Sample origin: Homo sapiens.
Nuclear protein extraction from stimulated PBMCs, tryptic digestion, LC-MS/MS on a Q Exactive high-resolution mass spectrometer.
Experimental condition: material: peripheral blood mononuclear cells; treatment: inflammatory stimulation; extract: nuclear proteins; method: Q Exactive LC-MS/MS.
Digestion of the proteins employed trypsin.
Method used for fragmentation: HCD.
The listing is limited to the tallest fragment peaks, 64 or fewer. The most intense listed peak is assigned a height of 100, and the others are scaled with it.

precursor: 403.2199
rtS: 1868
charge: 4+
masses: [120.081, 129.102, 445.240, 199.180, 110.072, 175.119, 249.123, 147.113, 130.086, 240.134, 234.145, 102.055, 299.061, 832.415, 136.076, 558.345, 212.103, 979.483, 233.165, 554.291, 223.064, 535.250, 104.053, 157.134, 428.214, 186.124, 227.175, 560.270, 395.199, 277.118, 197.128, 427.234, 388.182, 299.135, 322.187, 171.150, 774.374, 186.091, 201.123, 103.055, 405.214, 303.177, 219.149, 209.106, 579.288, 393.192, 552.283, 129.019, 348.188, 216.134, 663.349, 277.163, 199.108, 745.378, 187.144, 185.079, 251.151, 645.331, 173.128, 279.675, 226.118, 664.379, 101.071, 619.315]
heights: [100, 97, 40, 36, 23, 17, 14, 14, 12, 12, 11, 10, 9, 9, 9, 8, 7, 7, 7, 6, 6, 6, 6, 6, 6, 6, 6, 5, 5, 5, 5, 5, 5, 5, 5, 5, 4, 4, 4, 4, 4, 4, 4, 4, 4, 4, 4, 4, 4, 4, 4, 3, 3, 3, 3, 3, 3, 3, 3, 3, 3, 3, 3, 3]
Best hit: LIFEKFSGKDPNSK
Conf.: 0.99
Chemical formula: C74H116N18O22
Monoisotopic mass: 1608.8512 Da
Error: -0.4 ppm
Intensity explained: 67%
Bonds covered: 10 of 13
Organism: Homo sapiens
Measured neutral mass: 1608.850 Da
Order taken from the database: F3-E4, G8-K9
Peaks accounted for: 102.055 = imm E, 120.081 = imm F, 129.102 = y(1)-H2O, 130.086 = y(1)-NH3, 147.113 = y(1), 186.124 = int(GK), 199.180 = a(2), 212.103 = int(PN), 216.134 = y(2)-H2O, 227.175 = b(2), 234.145 = y(2), 249.123 = int(FE-CO), 277.118 = int(FE), 299.135 = int(PNS), 348.188 = y(3), 388.182 = int(SGKD), 405.214 = int(FEK), 427.234 = y(4)-H2O, 428.214 = y(4)-NH3, 445.240 = y(4), 552.283 = int(FEKF), 554.291 = y(10)²⁺, 560.270 = y(5), 745.378 = y(7), 832.415 = y(8), 979.483 = y(9)